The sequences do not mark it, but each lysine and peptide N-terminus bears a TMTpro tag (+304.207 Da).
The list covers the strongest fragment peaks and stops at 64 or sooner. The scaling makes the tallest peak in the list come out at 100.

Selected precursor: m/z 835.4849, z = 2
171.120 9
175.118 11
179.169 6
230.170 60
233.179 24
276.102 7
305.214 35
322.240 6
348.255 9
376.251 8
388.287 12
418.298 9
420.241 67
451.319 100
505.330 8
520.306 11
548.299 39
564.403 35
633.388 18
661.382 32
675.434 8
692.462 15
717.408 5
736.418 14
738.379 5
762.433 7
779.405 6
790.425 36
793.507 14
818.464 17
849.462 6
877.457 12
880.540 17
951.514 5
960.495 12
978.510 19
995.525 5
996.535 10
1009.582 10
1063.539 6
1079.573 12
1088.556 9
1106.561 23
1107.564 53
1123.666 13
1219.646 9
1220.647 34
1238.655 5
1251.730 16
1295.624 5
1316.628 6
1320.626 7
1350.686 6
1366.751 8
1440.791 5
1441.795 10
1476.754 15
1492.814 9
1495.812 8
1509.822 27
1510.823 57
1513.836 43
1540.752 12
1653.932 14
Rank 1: DQLESTQIK - confident
PTMs: only the fixed ones
Intensity explained: 47%
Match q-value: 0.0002
Source protein: Huntingtin-interacting protein 1 (Hip1, Q8VD75)
Location: 588-596
Protein's organism: Mus musculus
Measured neutral mass: 1668.955 Da
Annotated peaks: 451.319 (y1) | 564.403 (y2) | 692.462 (y3) | 793.507 (y4) | 880.540 (y5) | 1009.582 (y6) | 420.241 (b1) | 548.299 (b2) | 661.382 (b3) | 790.425 (b4) | 877.457 (b5) | 978.510 (b6) | 1106.561 (b7) | 1219.646 (b8) | 675.434 (y3-NH3) | 960.495 (b6-H2O) | 1088.556 (b7-H2O) | 520.306 (a2) | 633.388 (a3) | 762.433 (a4) | 849.462 (a5) | 305.214 (cleaved tag)

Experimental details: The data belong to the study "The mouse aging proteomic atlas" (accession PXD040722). This one is from Mus musculus. Experimental condition: strain: C57BL/6J; genotype: wild type; mixed in run: ages 6, 15, 24 and 30 months. Protease: trypsin. Instrument for these spectra: Orbitrap Fusion Lumos.